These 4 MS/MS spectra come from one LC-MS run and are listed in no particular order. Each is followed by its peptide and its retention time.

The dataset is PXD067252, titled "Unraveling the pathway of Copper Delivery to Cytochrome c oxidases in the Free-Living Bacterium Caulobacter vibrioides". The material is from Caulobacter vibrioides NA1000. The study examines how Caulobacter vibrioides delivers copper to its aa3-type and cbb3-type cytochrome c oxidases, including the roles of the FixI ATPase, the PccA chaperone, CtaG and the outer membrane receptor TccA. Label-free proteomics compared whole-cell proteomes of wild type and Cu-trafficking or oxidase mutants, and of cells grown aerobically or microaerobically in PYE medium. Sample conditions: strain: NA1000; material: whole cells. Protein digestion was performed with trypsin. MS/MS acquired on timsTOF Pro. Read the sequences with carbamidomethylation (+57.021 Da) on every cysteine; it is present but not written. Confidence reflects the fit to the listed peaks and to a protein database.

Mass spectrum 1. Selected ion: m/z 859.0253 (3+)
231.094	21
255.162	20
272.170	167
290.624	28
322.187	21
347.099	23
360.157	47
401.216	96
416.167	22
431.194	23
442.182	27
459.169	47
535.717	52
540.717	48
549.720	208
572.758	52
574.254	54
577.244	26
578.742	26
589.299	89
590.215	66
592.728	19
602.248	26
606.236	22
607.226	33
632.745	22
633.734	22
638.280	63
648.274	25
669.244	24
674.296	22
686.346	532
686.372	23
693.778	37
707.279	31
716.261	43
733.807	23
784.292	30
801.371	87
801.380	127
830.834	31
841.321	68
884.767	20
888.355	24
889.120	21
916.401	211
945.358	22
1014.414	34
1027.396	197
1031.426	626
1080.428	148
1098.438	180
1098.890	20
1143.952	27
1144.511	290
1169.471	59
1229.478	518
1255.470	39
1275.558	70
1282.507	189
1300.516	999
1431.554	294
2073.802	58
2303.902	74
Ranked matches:
1. EQTTHDEADAMAMIDDDPSTEPR: secure
Ions assigned: y2 (272.170); b5-NH3 2+ (290.624); internal MID (360.157); y3 (401.216); internal AMID (431.194); internal IDDD (459.169); b10-H2O 2+ (540.717); b10 2+ (549.720); y10 2+ (572.758); y5 (589.299); b11-H2O 2+ (606.236); y11 2+ (638.280); y6 (686.346); b13-H2O 2+ (707.279); y7 (801.371); b7 (841.321); y8 (916.401); b17 2+ (945.358); y9-NH3 (1014.414); b9 (1027.396); y9 (1031.426); b10-H2O (1080.428); b10 (1098.438); b21-NH3 2+ (1143.952); y10 (1144.511); b11 (1229.478); y11 (1275.558); b12-H2O (1282.507); b12 (1300.516); b13 (1431.554); b19 (2073.802); b21 (2303.902)
RT: 33.0 min

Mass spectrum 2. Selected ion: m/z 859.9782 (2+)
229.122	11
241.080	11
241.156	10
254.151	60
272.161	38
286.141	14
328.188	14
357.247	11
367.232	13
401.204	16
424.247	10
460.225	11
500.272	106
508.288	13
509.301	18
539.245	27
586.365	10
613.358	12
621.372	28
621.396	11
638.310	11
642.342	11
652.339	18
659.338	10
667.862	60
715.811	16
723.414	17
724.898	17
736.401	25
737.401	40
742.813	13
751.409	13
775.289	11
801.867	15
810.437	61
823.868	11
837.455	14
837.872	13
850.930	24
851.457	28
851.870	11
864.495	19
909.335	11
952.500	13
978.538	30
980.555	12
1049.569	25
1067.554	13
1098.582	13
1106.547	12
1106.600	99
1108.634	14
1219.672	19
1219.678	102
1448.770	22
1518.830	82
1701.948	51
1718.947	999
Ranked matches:
1. VTALDLGANKDIYVAR: secure
Ions assigned: b3-H2O (254.151); b3 (272.161); internal DLG (286.141); b4-H2O (367.232); internal TALD (401.204); b5 (500.272); y4 (508.288); b6 (613.358); y5 (621.372); y12-NH3 2+ (659.338); y12 2+ (667.862); y6 (736.401); b14 2+ (737.401); y14-NH3 2+ (751.409); y15 2+ (810.437); b9-H2O (837.455); p-NH3 2+ (851.457); y7 (864.495); y8 (978.538); y9 (1049.569); b11 (1098.582); y10 (1106.600); y11 (1219.678); y14 (1518.830); p (1718.947)
RT: 34.6 min

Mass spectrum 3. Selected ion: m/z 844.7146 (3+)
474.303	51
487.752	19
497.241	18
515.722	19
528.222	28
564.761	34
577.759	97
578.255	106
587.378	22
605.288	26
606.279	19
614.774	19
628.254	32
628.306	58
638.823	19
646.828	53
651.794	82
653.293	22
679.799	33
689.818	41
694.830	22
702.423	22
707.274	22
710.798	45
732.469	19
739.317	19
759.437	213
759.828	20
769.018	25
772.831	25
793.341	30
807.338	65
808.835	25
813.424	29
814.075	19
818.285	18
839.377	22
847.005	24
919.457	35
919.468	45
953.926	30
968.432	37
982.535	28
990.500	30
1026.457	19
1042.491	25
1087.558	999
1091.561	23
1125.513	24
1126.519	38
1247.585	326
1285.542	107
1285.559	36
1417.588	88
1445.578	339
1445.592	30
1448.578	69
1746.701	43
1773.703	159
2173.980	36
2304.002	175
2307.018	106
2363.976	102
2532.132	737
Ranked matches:
1. VEGADRPGADGEMCPACGDLSLVR: secure
Ions assigned: y4 (474.303); b12 2+ (577.759); y5 (587.378); b6 (628.306); y12 2+ (689.818); y6 (702.423); y7 (759.437); b16 2+ (807.338); y8 (919.468); b10 (968.432); y9 (990.500); y10 (1087.558); y11 (1247.585); b13 (1285.542); a14 (1417.588); b14 (1445.578); b17 (1773.703); y22 (2304.002); p (2532.132)
RT: 33.9 min

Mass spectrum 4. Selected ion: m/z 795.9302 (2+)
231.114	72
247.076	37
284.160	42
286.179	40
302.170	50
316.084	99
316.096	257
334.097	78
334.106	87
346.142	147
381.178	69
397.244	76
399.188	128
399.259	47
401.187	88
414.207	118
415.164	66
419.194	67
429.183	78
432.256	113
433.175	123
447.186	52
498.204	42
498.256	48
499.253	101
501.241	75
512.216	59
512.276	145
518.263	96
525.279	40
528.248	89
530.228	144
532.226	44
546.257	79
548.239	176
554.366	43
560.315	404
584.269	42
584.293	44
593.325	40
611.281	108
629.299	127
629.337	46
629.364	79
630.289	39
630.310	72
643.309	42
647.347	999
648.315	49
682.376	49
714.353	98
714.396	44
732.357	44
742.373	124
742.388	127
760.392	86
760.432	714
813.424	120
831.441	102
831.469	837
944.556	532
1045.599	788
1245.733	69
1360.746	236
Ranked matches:
1. VMDSLTLAISQGSLR: secure
Ions assigned: b2 (231.114); internal MD (247.076); internal SLT-H2O (284.160); internal TLA (286.179); internal SLT (302.170); internal MDS-H2O (316.096); internal MDS (334.106); b3 (346.142); internal LTLA (399.259); b4-H2O (415.164); y4 (432.256); b4 (433.175); a5 (518.263); b5-H2O (528.248); b5 (546.257); y5 (560.315); b6-H2O (629.299); y6-H2O (629.337); y6 (647.347); b7-H2O (742.388); b7 (760.392); y7 (760.432); b8-H2O (813.424); y8 (831.469); y9 (944.556); y10 (1045.599); y13 (1360.746)
RT: 40.3 min